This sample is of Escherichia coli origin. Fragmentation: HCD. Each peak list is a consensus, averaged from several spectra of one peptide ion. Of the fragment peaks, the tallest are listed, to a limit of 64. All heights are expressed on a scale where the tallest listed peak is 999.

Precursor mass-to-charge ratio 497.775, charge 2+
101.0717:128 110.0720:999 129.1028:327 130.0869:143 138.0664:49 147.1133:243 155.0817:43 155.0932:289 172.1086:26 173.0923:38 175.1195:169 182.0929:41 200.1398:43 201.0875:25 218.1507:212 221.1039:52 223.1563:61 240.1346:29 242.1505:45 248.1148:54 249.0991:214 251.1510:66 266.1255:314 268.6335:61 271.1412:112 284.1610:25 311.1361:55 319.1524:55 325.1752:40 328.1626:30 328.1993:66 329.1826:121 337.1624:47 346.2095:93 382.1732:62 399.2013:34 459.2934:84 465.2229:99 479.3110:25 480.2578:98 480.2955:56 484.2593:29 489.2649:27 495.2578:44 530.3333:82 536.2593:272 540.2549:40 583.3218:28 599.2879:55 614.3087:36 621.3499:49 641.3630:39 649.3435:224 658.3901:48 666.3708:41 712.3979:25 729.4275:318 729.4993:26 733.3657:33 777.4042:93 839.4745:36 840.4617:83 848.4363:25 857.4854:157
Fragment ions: [(147.1133, "y1 +K"), (218.1507, "y2 +A"), (346.2095, "y3 +Q"), (459.2934, "y4 +L"), (530.3333, "y5 +A"), (658.3901, "y6 +Q"), (729.4275, "y7 +A"), (857.4854, "y8 +Q"), (266.1255, "b2 +HQ"), (337.1624, "b3 +A"), (465.2229, "b4 +Q"), (536.2593, "b5 +A"), (268.6335, "b5²⁺"), (649.3435, "b6 +L"), (325.1752, "b6²⁺"), (777.4042, "b7 +Q"), (848.4363, "b8 +A"), (129.1028, "y1-H2O"), (130.0869, "y1-NH3"), (200.1398, "y2-H2O"), (328.1993, "y3-H2O"), (329.1826, "y3-NH3"), (641.3630, "y6-NH3"), (712.3979, "y7-NH3"), (840.4617, "y8-NH3"), (248.1148, "b2-H2O"), (249.0991, "b2-NH3"), (319.1524, "b3-H2O"), (621.3499, "a6"), (489.2649, "precursor-NH3²⁺"), (242.1505, "int LQ"), (271.1412, "int AQA"), (328.1626, "int QAQ"), (399.2013, "int QAQA"), (101.0717, "immonium Q"), (110.0720, "immonium H")]
Ranked matches:
1) HQAQALQAK, almost certain, 99%
PTMs: none | Chemical formula: C42H71N15O13 | Calculated mass: 993.5356 Da | Explained intensity: 76% | Backbone bonds with an ion: 8 of 8